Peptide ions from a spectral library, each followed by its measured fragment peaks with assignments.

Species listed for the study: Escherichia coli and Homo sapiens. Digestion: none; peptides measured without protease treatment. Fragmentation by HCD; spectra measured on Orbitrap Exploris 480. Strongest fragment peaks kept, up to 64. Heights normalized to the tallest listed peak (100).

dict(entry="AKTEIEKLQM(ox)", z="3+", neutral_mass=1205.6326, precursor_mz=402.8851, productMz=[110.071, 120.081, 129.102, 130.050, 136.076, 148.060, 156.077, 166.053, 177.087, 195.112, 199.180, 200.140, 203.103, 213.087, 227.176, 231.097, 240.134, 242.150, 242.186, 249.158, 258.168, 276.102, 277.084, 283.151, 294.112, 315.691, 321.680, 353.223, 369.174, 369.875, 371.232, 372.160, 375.876, 387.188, 390.169, 412.219, 413.215, 430.229, 431.238, 454.266, 471.292, 472.274, 481.277, 499.289, 500.270, 518.263, 531.310, 535.290, 543.314, 545.303, 565.296, 583.305, 600.337, 629.299, 642.357, 646.328, 647.309, 658.367, 660.372, 664.333, 665.345, 672.360, 696.396, 714.415], intensity=[16, 10, 100, 6, 37, 8, 7, 28, 7, 7, 23, 21, 12, 16, 12, 18, 10, 6, 4, 9, 7, 6, 11, 4, 5, 4, 10, 6, 7, 5, 7, 7, 7, 14, 5, 12, 4, 28, 7, 6, 6, 4, 5, 4, 6, 12, 4, 14, 6, 7, 7, 7, 6, 14, 35, 6, 19, 5, 8, 19, 6, 5, 6, 5], annotation=["", "", "", "", "", "", "", "y(1)", "", "", "", "b(2)", "", "", "", "", "", "", "", "", "", "y(2)-H2O", "y(2)-NH3", "", "y(2)", "", "", "", "", "", "", "", "", "", "y(3)-NH3", "b(4)-H2O", "", "b(4)", "", "", "y(4)-CH4SO", "internal KTEI", "", "internal EKLQ", "internal EIEK", "y(4)-NH3", "", "y(4)", "b(5)", "", "", "", "y(5)-CH4SO", "", "", "y(5)-H2O", "y(5)-NH3", "", "", "y(5)", "", "b(6)", "", ""])
Certainty: 99%

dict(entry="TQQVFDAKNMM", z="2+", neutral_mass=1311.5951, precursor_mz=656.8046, productMz=[110.071, 119.082, 120.081, 129.066, 129.102, 134.993, 136.076, 141.102, 150.058, 169.097, 183.113, 183.149, 186.124, 195.076, 199.108, 200.140, 202.119, 212.103, 213.087, 218.096, 226.120, 227.102, 228.134, 230.114, 240.100, 246.091, 247.142, 263.103, 281.099, 300.192, 334.141, 341.145, 358.173, 362.171, 457.240, 462.238, 473.204, 523.236, 559.269, 560.266, 576.276, 594.273, 631.318, 675.347, 707.318, 709.300, 785.404, 786.378, 789.900, 790.387, 803.409, 806.391, 839.373, 856.367, 917.463, 918.448, 934.448, 955.439, 999.499, 1032.515, 1065.487, 1066.470, 1075.544, 1083.494], intensity=[34, 48, 36, 8, 100, 6, 31, 5, 12, 6, 10, 10, 6, 27, 6, 37, 8, 11, 6, 5, 6, 7, 14, 81, 6, 6, 7, 6, 7, 9, 5, 8, 43, 6, 10, 6, 7, 16, 6, 6, 14, 19, 5, 7, 13, 13, 5, 11, 6, 8, 8, 7, 9, 30, 7, 8, 6, 14, 14, 9, 7, 17, 9, 12], annotation=["", "", "imm. F", "", "", "", "", "", "y(1)", "", "", "", "", "", "", "", "a(2)", "b(2)-H2O", "b(2)-NH3", "", "", "", "", "b(2)", "", "", "", "", "y(2)", "", "internal FDA", "b(3)-NH3", "b(3)", "internal VFD", "b(4)", "internal FDAK", "", "y(4)", "", "", "", "y(5)", "", "", "", "y(6)", "", "", "", "", "", "", "", "y(7)", "", "", "", "y(8)", "", "b(9)", "y(9)-H2O", "y(9)-NH3", "", "y(9)"])
Certainty: 99%

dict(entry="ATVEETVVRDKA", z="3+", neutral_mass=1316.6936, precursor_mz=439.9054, productMz=[110.061, 110.071, 112.087, 120.081, 127.086, 129.102, 132.102, 134.045, 136.076, 143.118, 145.097, 155.082, 156.077, 173.092, 173.129, 175.119, 183.113, 201.124, 213.086, 218.150, 223.156, 229.118, 231.098, 244.214, 251.150, 254.149, 259.092, 268.176, 302.208, 332.696, 394.734, 400.232, 407.256, 421.260, 450.252, 459.261, 479.255, 487.220, 489.279, 499.299, 505.767, 514.296, 514.772, 519.973, 523.778, 547.662, 547.993, 552.337, 553.319, 573.312, 582.299, 588.348, 594.418, 625.892, 687.417, 699.421, 725.513, 788.463, 828.446, 844.388, 917.505, 973.439, 1028.543, 1046.552], intensity=[10, 73, 7, 20, 10, 98, 13, 14, 31, 7, 39, 9, 12, 31, 54, 8, 16, 52, 7, 8, 47, 28, 14, 10, 100, 8, 9, 9, 8, 7, 10, 8, 10, 11, 11, 15, 7, 12, 17, 16, 8, 7, 30, 9, 41, 7, 10, 10, 7, 25, 16, 31, 11, 10, 26, 10, 10, 47, 8, 7, 45, 26, 7, 26], annotation=["", "", "imm. R-NH3", "", "", "", "", "", "", "", "a(2)", "b(2)-H2O", "", "b(2)", "", "", "", "y(2)-NH3", "", "y(2)", "", "", "", "", "", "b(3)-H2O", "", "", "", "", "y(7)++", "internal RDK", "", "", "y(8)-H2O++", "y(8)++", "", "", "y(4)", "internal VRDK", "", "", "y(9)-H2O++", "", "y(9)++", "", "", "", "", "y(10)++", "", "y(5)", "", "", "y(6)", "", "", "y(7)", "", "", "y(8)", "", "y(9)-H2O", "y(9)"])
Certainty: 99%